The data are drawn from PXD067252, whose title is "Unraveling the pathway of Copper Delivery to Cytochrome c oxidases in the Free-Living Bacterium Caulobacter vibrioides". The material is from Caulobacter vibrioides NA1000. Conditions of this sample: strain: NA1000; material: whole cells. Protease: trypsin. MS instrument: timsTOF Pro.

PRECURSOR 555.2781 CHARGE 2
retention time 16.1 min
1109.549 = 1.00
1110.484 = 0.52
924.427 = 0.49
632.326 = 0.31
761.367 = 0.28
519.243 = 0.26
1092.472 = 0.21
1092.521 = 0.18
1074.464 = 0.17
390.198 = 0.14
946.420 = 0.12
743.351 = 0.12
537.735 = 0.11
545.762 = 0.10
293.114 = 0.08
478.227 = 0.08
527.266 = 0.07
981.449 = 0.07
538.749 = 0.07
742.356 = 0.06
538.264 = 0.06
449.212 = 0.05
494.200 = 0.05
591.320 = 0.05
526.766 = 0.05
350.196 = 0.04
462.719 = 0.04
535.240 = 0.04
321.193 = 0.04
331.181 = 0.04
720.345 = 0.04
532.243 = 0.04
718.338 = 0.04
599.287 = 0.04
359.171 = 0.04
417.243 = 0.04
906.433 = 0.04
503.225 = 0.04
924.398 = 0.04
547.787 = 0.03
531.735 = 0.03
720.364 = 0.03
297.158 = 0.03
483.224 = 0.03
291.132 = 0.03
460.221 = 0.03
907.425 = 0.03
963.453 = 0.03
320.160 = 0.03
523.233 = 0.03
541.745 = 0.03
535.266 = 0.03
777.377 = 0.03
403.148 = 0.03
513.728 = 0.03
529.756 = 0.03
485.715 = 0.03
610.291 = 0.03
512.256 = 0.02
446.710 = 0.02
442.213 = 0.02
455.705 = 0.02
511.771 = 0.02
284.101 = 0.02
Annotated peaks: parent 1109.55; y8 924.43; y6 632.33; y7 761.37; y5 519.24; y4 390.20; b9-NH3 946.42; y7-H2O 743.35; b4 478.23; b5 591.32; y9^2+ 526.77; y8^2+ 462.72; int YELE 535.24; a3 321.19; b3-H2O 331.18; b8 906.43; b6 720.36; b4-H2O 460.22; b9 963.45; b7 777.38
Proposed sequence: GKYELEGEGK, 99%
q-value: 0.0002; Source protein: Enolase (eno, B8GW68); Species: Caulobacter vibrioides; Measured neutral mass: 1108.542 Da; Termini: one end was not made by the enzyme